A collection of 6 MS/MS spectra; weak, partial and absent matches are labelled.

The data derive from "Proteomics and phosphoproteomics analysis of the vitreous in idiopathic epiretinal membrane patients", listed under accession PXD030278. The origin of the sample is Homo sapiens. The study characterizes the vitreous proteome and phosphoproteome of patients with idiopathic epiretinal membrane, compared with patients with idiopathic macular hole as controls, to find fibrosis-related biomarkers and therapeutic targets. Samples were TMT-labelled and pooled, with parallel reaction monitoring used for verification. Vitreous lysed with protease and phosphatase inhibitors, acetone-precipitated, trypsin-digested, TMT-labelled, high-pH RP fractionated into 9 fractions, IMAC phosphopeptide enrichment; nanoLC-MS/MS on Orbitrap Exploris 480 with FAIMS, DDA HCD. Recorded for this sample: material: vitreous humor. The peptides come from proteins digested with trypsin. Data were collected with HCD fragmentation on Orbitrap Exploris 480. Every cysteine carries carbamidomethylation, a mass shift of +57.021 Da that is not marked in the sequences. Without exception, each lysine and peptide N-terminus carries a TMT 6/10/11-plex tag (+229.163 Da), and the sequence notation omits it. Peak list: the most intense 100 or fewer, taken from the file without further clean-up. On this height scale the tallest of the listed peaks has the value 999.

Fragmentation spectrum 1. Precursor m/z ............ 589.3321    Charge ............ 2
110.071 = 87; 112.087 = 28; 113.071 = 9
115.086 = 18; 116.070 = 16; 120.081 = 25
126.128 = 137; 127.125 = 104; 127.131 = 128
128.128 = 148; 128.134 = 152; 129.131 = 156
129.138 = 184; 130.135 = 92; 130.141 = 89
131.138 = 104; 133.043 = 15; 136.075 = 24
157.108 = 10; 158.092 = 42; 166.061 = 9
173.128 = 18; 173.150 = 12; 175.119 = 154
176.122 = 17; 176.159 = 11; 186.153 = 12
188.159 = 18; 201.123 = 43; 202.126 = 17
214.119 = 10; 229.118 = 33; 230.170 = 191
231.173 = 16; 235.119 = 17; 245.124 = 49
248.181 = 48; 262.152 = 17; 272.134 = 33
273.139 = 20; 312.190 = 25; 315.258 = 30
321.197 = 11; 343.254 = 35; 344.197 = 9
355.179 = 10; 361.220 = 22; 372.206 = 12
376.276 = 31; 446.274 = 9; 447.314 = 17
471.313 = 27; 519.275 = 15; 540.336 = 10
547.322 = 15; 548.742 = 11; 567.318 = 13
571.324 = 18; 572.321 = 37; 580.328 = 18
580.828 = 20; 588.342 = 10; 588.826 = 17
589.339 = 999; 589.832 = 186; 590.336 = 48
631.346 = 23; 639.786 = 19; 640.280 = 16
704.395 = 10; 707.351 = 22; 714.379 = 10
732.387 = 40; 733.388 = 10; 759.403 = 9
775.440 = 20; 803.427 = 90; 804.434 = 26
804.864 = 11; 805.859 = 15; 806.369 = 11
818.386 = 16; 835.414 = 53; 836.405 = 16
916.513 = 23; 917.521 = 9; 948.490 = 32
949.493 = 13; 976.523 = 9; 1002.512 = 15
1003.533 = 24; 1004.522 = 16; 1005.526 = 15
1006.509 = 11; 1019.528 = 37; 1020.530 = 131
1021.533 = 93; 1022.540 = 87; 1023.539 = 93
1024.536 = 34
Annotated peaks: cleaved tag at 230.17; tag reporter at 129.14; tag reporter at 129.13; y1+ at 175.12; tag reporter at 128.13; tag reporter at 128.13; tag reporter at 126.13; tag reporter at 127.13; tag reporter at 127.13; tag reporter at 131.14; tag reporter at 130.14; b5+ at 803.43; tag reporter at 130.14; y7+ at 835.41; y2-NH3+ at 245.12; y1-NH3+ at 158.09; b4+ at 732.39; b1+ at 343.25; a1+ at 315.26; immonium R-NH3 at 112.09; b2+ at 471.31; b5+ isotope at 804.43; b7+ at 1003.53; b3+ at 631.35; b6+ at 916.51; y6+ at 707.35; precursor-NH3++ at 580.83; precursor-H2O++ at 580.33; y2+ at 262.15; y1+ isotope at 176.12; y7-NH3+ at 818.39; cleaved tag isotope at 231.17; y5+ at 547.32; immonium C(cam) at 133.04; b4+ isotope at 733.39; y1-H2O+ at 157.11; a4+ at 704.40; b4-H2O+ at 714.38; b6+ isotope at 917.52; y4+ at 446.27
Top hit: LQCTAISR
Assignment confidence: firm
Next best: none
Precursor error: +0.7 ppm

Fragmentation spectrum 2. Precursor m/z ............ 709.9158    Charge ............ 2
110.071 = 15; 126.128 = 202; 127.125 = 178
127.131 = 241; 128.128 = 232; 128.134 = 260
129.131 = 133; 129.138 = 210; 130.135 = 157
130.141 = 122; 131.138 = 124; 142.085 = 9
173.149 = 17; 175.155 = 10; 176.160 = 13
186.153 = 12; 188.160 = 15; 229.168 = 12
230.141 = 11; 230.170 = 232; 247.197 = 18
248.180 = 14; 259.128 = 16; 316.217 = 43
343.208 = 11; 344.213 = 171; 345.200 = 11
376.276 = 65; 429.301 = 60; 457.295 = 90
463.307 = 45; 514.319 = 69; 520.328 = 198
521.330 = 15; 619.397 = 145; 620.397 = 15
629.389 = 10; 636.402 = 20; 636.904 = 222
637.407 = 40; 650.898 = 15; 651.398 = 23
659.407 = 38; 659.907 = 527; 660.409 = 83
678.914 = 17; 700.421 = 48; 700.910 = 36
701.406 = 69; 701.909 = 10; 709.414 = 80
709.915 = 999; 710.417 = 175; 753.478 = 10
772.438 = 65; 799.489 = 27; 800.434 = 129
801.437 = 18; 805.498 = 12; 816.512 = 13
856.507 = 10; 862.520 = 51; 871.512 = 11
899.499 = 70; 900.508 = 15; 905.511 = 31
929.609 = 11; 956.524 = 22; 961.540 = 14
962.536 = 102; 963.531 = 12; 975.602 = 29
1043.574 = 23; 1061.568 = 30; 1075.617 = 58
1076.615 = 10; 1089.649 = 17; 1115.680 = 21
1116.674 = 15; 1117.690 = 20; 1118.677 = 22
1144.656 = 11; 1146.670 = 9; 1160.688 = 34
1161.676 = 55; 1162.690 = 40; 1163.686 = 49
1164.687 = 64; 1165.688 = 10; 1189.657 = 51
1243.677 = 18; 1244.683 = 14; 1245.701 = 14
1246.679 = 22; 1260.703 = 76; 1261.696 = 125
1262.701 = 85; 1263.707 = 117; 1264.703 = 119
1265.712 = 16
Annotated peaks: precursor++ at 709.92; tag reporter at 128.13; tag reporter at 127.13; cleaved tag at 230.17; tag reporter at 128.13; tag reporter at 129.14; tag reporter at 126.13; tag reporter at 127.13; precursor++ isotope at 710.42; b1+ at 344.21; tag reporter at 130.14; tag reporter at 129.13; tag reporter at 131.14; tag reporter at 130.14; y7+ at 962.54; b2+ at 457.30; precursor-NH3++ at 701.41; y1+ at 376.28; b5+ at 772.44; a2+ at 429.30; y8+ at 1075.62; y2+ at 463.31; a1+ at 316.22; precursor-H2O++ at 700.91; b7+ at 956.52; y7+ isotope at 963.53; precursor-NH3++ isotope at 701.91; y8+ isotope at 1076.62
Top hit: NLN(deam)TVPSSK
Assignment confidence: good
Next best: none
Precursor error: -0.8 ppm

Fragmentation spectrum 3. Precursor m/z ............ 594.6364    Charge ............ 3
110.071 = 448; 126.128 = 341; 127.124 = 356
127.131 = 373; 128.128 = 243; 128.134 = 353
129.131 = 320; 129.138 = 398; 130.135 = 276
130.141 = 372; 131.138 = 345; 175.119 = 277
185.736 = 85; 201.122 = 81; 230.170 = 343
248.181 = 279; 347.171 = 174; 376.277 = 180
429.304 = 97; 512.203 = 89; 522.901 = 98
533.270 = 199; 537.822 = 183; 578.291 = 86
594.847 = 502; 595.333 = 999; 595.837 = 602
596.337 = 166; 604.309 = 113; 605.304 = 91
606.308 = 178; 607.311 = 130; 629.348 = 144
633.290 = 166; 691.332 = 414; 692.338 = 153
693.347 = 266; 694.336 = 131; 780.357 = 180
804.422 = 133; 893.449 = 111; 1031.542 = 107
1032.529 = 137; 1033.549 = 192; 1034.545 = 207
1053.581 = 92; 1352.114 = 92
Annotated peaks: y7+ at 691.33; tag reporter at 129.14; tag reporter at 127.13; tag reporter at 130.14; tag reporter at 127.12; tag reporter at 128.13; tag reporter at 131.14; cleaved tag at 230.17; tag reporter at 126.13; tag reporter at 129.13; y1+ at 175.12; tag reporter at 130.14; b4+ at 693.35; tag reporter at 128.13; y5+ at 533.27; b3+ at 606.31; y3+ at 347.17; y7+ isotope at 692.34; b4-CH4SO+ at 629.35; y8+ at 804.42; y14-H2O++ at 694.34; b3+ isotope at 607.31; y6+ at 604.31
Top hit: M(ox)TQSPSTLSASVGDR
Assignment confidence: firm
Next best: none
Precursor error: +2.6 ppm

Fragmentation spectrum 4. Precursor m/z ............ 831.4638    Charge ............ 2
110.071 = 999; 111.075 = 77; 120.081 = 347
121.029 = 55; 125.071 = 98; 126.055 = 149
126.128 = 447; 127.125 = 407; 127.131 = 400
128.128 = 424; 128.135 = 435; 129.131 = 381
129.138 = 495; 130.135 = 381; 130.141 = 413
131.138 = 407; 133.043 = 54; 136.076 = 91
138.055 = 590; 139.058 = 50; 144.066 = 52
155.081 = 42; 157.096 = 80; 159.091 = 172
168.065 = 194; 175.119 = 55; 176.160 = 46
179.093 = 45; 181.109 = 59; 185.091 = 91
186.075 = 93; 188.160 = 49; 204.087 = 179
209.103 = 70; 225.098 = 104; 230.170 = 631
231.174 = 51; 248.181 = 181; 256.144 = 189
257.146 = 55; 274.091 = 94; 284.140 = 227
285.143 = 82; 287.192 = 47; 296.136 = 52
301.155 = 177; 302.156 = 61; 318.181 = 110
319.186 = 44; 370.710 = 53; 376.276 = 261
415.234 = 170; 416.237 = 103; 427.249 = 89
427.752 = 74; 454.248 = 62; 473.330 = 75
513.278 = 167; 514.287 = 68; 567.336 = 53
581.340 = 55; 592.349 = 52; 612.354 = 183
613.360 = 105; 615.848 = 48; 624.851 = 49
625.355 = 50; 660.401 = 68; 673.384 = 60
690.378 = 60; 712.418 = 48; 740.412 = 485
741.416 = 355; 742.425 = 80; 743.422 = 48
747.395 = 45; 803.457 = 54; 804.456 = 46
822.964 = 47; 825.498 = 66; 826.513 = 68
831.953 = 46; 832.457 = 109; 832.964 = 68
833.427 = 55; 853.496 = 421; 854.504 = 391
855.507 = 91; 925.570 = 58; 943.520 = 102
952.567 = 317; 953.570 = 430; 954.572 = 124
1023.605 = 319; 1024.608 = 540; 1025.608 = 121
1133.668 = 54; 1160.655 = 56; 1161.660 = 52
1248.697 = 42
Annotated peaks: immonium H at 110.07; cleaved tag at 230.17; tag reporter at 129.14; b5+ at 740.41; tag reporter at 126.13; tag reporter at 128.14; tag reporter at 128.13; b6+ at 853.50; tag reporter at 130.14; tag reporter at 127.13; tag reporter at 131.14; tag reporter at 127.13; b6+ isotope at 854.50; tag reporter at 129.13; tag reporter at 130.14; b5+ isotope at 741.42; b8+ at 1023.61; b7+ at 952.57; b4+ at 612.35; immonium W at 159.09; y3+ at 415.23; y2+ at 318.18; b4+ isotope at 613.36; y3+ isotope at 416.24; b6+ 2nd isotope at 855.51; b5+ 2nd isotope at 742.43; immonium H isotope at 111.08; a6+ at 825.50; b9+ at 1160.66; int(AHS) at 296.14; b9+ isotope at 1161.66; cleaved tag isotope at 231.17; b5+ 3rd isotope at 743.42; a5+ at 712.42; b1+ at 287.19; y2+ isotope at 319.19
Top hit: GPEVQLVAHSPWL
Assignment confidence: firm
Next best: none
Precursor error: -0.6 ppm

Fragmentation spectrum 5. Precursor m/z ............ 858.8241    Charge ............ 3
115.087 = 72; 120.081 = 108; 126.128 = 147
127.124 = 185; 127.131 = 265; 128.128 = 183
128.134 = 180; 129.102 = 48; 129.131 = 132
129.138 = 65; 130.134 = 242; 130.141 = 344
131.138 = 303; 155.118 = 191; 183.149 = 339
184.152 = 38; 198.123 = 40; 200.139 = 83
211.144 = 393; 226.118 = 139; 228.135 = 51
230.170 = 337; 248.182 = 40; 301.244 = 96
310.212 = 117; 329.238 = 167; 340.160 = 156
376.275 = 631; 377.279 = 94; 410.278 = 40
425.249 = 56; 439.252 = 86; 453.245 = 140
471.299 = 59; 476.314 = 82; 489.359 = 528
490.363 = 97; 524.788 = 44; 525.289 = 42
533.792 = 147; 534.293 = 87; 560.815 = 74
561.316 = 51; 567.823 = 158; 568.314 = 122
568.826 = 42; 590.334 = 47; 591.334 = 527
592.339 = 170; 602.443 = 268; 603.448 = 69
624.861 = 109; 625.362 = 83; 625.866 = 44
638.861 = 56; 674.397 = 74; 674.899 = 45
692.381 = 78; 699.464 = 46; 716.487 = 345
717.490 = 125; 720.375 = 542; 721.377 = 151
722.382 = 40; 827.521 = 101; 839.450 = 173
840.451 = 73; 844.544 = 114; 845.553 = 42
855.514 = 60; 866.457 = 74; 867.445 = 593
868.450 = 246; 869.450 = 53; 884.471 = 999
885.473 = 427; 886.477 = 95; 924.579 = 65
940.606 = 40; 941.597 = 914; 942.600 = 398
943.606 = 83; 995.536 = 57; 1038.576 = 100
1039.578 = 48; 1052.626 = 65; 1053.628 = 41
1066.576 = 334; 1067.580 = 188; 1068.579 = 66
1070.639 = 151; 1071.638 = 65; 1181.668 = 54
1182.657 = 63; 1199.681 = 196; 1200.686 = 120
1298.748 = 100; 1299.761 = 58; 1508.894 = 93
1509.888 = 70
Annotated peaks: no ion series assigned
Top hit: none found

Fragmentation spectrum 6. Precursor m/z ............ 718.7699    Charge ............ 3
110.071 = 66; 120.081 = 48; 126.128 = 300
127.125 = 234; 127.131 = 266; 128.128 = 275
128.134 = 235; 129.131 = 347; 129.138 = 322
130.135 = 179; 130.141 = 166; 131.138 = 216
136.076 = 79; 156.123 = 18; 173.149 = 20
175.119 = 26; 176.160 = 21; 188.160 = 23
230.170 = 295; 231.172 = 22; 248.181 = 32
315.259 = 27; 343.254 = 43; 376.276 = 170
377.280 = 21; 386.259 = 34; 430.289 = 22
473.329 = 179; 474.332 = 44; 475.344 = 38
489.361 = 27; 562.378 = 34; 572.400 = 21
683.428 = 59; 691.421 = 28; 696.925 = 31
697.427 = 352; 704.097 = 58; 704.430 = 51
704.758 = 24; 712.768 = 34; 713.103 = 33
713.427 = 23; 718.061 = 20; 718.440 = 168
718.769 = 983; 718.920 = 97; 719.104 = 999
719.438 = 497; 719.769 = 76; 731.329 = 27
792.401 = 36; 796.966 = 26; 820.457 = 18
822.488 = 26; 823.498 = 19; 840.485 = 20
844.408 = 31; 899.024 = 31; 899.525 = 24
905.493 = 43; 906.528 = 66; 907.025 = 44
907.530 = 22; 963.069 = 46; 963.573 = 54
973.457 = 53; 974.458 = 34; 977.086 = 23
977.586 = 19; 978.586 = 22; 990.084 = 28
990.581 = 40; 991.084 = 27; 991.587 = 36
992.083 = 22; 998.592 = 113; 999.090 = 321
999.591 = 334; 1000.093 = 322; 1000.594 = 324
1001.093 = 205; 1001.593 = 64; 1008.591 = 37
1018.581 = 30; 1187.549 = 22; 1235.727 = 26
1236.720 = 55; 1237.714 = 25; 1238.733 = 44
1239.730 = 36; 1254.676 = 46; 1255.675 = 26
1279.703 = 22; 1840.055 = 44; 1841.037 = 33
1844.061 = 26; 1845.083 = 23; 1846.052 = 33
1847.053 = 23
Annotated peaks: no ion series assigned
Top hit: no confident match